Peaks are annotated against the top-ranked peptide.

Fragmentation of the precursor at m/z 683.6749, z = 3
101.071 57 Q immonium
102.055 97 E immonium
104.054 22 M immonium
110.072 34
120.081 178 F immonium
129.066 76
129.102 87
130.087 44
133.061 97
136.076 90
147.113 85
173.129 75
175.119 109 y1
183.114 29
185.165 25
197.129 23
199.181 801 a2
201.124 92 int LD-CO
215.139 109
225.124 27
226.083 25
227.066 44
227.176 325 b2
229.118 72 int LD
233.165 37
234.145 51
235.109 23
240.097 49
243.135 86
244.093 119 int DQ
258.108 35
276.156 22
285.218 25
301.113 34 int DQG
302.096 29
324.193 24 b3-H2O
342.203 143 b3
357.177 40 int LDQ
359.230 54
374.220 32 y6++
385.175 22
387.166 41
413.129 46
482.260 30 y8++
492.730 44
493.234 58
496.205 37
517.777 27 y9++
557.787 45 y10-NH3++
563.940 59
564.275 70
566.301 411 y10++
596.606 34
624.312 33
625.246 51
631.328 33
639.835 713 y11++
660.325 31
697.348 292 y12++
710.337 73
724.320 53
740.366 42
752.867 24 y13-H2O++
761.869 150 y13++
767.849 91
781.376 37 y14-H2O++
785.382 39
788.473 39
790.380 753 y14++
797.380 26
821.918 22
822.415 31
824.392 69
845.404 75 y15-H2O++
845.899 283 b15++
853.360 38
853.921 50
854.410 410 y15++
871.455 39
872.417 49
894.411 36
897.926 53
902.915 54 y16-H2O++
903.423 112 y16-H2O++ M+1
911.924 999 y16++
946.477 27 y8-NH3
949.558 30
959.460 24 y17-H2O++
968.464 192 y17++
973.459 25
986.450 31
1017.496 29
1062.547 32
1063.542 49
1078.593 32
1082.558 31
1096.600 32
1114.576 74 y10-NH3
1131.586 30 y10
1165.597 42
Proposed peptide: ILDQGEDFPASEMTRIAR - 0.99
Molecular formula: C87H141N25O30S; Calculated mass: 2047.9997 Da; Mass error: +1.6 ppm; Explained intensity: 70%; Bond coverage: 13 of 17; Protein's organism: Homo sapiens

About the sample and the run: Species of origin: Homo sapiens. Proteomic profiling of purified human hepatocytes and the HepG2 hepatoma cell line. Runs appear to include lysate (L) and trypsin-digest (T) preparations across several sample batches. Conditions of this sample: method: Q Exactive, LC-MS/MS. Peptides were generated by digestion with trypsin. Fragmentation | HCD.